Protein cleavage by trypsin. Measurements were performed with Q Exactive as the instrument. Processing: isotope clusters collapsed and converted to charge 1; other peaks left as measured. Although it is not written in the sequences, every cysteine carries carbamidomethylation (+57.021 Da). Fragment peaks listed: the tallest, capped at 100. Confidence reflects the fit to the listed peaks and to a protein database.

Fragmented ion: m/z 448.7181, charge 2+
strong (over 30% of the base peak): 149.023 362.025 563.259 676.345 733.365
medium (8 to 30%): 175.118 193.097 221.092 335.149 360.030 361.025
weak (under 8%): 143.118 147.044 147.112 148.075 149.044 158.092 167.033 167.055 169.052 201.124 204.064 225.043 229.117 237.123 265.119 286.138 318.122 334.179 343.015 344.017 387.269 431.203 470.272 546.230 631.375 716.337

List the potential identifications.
{"YGLDLCR": "99%"}

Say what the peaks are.
175.118 (y1), 335.149 (y2), 563.259 (y4), 676.345 (y5), 733.365 (y6), 221.092 (b2), 334.179 (b3), 158.092 (y1-NH3), 318.122 (y2-NH3), 431.203 (y3-NH3), 546.230 (y4-NH3), 716.337 (y6-NH3), 193.097 (a2), 201.124 (internal LD-CO), 229.117 (internal LD), 286.138 (internal GLD)